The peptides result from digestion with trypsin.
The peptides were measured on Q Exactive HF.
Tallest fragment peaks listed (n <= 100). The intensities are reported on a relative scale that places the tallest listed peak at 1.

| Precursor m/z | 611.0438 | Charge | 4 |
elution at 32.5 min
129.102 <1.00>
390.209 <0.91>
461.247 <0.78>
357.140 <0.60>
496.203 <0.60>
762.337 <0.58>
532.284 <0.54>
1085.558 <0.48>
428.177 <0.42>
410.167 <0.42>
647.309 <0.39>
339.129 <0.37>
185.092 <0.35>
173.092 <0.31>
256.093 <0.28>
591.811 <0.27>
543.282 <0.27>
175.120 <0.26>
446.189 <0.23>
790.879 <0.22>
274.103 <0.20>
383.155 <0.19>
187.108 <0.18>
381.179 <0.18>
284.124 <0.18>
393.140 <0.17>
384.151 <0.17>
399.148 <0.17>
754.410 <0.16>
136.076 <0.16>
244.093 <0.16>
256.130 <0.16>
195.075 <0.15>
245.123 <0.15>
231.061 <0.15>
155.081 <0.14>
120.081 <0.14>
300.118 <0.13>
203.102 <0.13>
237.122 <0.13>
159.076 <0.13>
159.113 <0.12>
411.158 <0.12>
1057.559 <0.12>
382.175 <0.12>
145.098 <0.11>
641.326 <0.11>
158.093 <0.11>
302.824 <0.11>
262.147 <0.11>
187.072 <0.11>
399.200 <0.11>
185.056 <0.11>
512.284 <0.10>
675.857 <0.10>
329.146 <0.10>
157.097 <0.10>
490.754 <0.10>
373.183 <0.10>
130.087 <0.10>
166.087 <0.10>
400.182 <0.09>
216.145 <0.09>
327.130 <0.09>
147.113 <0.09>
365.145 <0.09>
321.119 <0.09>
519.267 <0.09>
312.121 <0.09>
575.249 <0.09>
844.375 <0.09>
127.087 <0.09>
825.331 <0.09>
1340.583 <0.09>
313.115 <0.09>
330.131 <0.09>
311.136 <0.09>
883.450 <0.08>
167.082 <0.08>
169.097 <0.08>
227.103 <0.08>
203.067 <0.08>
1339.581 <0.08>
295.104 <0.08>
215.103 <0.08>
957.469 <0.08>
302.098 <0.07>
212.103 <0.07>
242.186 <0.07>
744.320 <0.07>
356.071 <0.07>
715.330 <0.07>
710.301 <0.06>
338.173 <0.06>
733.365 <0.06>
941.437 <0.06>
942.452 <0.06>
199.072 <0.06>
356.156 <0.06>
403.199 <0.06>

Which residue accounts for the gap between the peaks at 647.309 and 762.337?
Peak-to-peak difference 115.028; matches aspartate (D), residue mass 115.027.

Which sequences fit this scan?
KIEEATRGAEPPADDVDDAAGASR
ID confidence: 99%
Runners-up: n/a

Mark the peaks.
158.09 [y1-NH3+] | 175.12 [y1+] | 242.19 [b2+] | 245.12 [y2-NH3+] | 262.15 [y2+] | 284.12 [internal PAD] | 302.10 [internal ADD] | 312.12 [internal EEA-H2O] | 330.13 [internal EEA] | 373.18 [y4-NH3+] | 381.18 [internal PPAD] | 390.21 [y4+] | 399.15 [internal PADD] | 461.25 [y5+] | 496.20 [internal PPADD] | 532.28 [y6+] | 543.28 [b10++] | 591.81 [b11++] | 647.31 [y7+] | 675.86 [b13++] | 733.37 [b14++] | 744.32 [y8-H2O+] | 762.34 [y8+] | 790.88 [b15++] | 844.38 [y9-NH3+] | 1057.56 [a10+] | 1085.56 [b10+] | 1339.58 [y14-NH3+] | 1340.58 [y14-NH3+ isotope]

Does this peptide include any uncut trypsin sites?
2; cleavage was missed after K1 and R7.

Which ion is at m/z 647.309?
Peak at m/z 647.309, assigned y7+: the last 7 residues (DAAGASR), charge 1+.

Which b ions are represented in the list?
b2, b10, b11, b13, b14 and b15.

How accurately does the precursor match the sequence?
Error -0.2 ppm vs. calculated m/z 611.0439.